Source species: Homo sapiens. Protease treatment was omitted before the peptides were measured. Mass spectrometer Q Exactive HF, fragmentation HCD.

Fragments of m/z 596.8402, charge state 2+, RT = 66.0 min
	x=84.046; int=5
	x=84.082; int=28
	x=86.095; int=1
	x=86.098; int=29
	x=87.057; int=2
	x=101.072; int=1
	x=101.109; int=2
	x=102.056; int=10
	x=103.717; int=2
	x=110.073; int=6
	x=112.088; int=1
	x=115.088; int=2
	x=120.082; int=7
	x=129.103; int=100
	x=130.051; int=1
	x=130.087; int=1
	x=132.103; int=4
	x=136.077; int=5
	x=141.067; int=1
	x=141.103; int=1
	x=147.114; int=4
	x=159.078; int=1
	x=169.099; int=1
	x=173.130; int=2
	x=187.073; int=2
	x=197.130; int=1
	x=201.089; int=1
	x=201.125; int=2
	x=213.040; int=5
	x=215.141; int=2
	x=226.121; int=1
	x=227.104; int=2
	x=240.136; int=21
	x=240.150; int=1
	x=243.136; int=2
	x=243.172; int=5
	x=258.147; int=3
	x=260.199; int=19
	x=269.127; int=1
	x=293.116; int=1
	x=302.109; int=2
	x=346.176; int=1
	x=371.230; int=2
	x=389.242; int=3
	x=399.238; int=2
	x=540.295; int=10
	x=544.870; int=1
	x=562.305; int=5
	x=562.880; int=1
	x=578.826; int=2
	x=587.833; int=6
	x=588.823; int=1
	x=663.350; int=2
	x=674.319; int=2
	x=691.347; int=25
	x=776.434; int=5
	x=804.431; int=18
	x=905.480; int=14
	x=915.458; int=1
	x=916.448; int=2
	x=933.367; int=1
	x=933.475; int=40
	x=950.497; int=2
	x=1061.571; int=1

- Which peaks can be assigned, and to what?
  132.10 [y1 +L]; 260.20 [y2 +K]; 389.24 [y3 +E]; 399.24 [b3 +REI]; 562.31 [b4 +Y]; 691.35 [b5 +E]; 346.18 [b5^2]; 804.43 [b6 +L]; 933.48 [b7 +E]; 1061.57 [b8 +K]; 243.17 [y2-NH3]; 371.23 [y3-H2O]; 269.13 [b2-NH3]; 674.32 [b5-NH3]; 915.46 [b7-H2O]; 916.45 [b7-NH3]; 663.35 [a5]; 776.43 [a6]; 905.48 [a7]; 587.83 [prec-H2O^2]; 215.14 [int(EI-CO)]; 240.14 [int(EK-H2O)]; 243.14 [int(EI)]; 258.15 [int(EK)]; 293.12 [int(YE)]; 84.05 [immonium E-H2O]; 84.08 [immonium K-NH3]; 86.10 [immonium L/I]; 101.11 [immonium K]; 102.06 [immonium E]; 112.09 [immonium R-NH3]; 136.08 [immonium Y]

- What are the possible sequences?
  REIYELEKL
Assignment confidence: high

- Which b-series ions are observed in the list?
  b3, b4, b5, b6, b7 and b8.

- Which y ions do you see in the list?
  y1, y2 and y3.